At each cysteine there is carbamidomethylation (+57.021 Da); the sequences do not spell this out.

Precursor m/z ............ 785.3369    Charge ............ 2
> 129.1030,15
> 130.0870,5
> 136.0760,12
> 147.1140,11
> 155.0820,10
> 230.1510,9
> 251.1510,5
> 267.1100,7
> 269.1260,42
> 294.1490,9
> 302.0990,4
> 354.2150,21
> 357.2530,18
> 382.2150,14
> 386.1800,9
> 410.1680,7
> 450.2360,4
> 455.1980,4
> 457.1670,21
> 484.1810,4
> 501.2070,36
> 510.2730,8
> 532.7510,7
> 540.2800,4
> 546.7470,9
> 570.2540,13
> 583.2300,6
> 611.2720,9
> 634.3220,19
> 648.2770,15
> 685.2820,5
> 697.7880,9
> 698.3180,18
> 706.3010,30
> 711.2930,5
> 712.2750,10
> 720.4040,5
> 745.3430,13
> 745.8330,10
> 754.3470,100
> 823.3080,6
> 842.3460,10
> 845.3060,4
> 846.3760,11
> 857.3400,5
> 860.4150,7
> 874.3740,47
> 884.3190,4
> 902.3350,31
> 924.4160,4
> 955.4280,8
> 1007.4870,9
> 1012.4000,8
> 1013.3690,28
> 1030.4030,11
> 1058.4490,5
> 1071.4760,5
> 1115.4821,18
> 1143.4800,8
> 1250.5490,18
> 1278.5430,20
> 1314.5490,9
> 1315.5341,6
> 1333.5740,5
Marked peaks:
y4: 457.1670
y5 +L: 570.2540
y6 +D: 685.2820
y7 +C: 845.3060
y8 +G: 902.3350
y9 +Q: 1030.4030
y10 +I: 1143.4800
y12 +GN: 1314.5490
y13++ +P: 706.3010
b6: 540.2800
y3-H2O: 302.0990
y8-H2O: 884.3190
y9-NH3: 1013.3690
y13-NH3++: 697.7880
b5-NH3: 410.1680
PGN internal: 269.1260
PGNIQ internal: 510.2730
Potential peptides:
  ASPGNIQGCDLHEGD: 0.99
PTMs: only the fixed ones; Intensity explained: 28%; Cleavages seen: 9 of 14; Precursor neutral mass: 1568.659 Da; Cleavage: one end was not made by the enzyme

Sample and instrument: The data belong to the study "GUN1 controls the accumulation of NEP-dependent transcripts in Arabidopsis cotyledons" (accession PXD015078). Species: Arabidopsis thaliana. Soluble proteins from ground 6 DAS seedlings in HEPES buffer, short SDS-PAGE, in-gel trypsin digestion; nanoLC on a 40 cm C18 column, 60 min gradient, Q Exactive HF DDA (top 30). Experimental condition: strain: Col-0; genotype: wild type; material: seedlings (cotyledons); treatment: lincomycin; time: 6 days after sowing; extract: soluble protein fraction. Enzyme used for proteolysis: trypsin.